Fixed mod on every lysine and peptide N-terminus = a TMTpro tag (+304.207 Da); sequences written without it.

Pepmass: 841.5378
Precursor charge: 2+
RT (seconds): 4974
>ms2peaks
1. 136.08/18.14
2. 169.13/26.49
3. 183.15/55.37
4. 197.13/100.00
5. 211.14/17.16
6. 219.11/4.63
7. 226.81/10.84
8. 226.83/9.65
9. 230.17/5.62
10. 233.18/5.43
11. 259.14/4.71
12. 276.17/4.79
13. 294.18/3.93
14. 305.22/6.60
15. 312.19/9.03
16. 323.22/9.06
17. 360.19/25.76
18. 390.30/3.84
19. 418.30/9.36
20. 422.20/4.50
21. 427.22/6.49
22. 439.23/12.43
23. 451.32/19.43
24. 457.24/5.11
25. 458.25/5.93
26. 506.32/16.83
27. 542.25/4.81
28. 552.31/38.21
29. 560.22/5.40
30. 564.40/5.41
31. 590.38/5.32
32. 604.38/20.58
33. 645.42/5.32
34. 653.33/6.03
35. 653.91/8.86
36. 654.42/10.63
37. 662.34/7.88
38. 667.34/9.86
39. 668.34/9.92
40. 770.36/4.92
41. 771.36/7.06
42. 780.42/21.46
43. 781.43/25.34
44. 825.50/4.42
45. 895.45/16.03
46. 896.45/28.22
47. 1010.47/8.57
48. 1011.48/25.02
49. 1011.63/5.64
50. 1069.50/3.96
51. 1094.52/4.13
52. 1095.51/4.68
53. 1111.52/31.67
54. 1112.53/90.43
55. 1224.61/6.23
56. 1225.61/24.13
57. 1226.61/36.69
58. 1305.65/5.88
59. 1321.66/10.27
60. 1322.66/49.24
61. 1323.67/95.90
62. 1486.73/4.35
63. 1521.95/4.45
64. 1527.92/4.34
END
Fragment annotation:
y1 +K: 451.32
y5: 825.50
b1 +I: 418.30
b3 +IN: 645.42
a1: 390.30
whole tag: 305.22
Peptide call: IINVISTSVK
Certainty: 85%
Other contenders: something else (15%)
Modified residues: only the fixed ones
Monoisotopic mass: 1681.0635 Da
Explained intensity: 5%
Bond coverage: 4 of 9
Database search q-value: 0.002
Protein: Putative short-chain dehydrogenase/reductase (Bd0506, Q6MQG2)
Taxon: Bdellovibrio bacteriovorus
Neutral mass: 1681.061 Da

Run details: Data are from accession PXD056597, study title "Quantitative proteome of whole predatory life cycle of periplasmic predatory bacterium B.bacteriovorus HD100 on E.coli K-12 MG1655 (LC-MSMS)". The sample derives from Bdellovibrio bacteriovorus HD100. Enzyme: trypsin. The measurements were made on Orbitrap Fusion Lumos.